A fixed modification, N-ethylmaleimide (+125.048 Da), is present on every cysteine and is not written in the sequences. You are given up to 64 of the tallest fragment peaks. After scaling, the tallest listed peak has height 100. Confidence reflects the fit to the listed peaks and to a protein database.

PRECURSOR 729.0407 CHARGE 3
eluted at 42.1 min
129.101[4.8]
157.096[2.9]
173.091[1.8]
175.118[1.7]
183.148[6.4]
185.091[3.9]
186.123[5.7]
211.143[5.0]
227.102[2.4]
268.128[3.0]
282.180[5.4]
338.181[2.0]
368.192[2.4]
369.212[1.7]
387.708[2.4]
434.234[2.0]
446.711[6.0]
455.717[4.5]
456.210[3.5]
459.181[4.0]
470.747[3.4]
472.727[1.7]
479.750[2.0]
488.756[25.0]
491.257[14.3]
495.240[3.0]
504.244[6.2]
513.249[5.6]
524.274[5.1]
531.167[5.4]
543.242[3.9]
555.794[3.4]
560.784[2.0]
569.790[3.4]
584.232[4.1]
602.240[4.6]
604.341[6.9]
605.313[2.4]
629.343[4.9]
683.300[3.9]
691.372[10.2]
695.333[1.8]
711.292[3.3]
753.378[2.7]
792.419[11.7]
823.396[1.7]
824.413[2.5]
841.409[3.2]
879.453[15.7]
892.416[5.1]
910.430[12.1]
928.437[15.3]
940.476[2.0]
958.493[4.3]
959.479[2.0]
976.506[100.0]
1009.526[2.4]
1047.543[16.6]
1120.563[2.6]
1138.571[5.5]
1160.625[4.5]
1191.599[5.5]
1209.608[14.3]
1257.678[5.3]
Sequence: EAGKPETQSPLAPSTSLGSTAR (confidence 99%)
Elemental formula: C91H153N27O35
Backbone bonds with an ion: 12 of 21
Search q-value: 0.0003
Taxon: Rhodotorula toruloides
Precursor neutral mass: 2184.100 Da
Order not shown by the fragments: E1-Q8, S19-A21
Explained peaks: 173.09 a2, 175.12 y1, 183.15 internal PL-CO, 185.09 b4-NH3++, 186.12 internal GK, 211.14 internal PL, 227.10 internal PE, 282.18 internal PLA, 368.19 b4-H2O, 369.21 internal SPLA, 387.71 y8-H2O++, 434.23 y4, 455.72 b9-H2O++, 456.21 b9-NH3++, 479.75 y10-H2O++, 488.76 y10++, 491.26 y5, 504.24 b10-H2O++, 513.25 b10++, 524.27 y11++, 543.24 internal PETQS, 560.78 b11-H2O++, 569.79 b11++, 604.34 y6, 605.31 b12++, 629.34 y13++, 691.37 y7, 695.33 b7-H2O, 792.42 y8, 823.40 b8-H2O, 841.41 b8, 879.45 y9, 910.43 b9-H2O, 928.44 b9, 958.49 y10-H2O, 959.48 y10-NH3, 976.51 y10, 1047.54 y11, 1120.56 b11-H2O, 1138.57 b11, 1160.63 y12, 1191.60 b12-H2O, 1209.61 b12, 1257.68 y13

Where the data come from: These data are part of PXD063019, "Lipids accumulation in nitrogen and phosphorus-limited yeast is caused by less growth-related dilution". Organisms in this study: Yarrowia lipolytica and Rhodotorula toruloides. Experimental condition: strain: IFO0880; material: cells; method: label-free data-dependent acquisition, Orbitrap Fusion Lumos. Proteolysis was carried out with trypsin. Fragmentation used: HCD.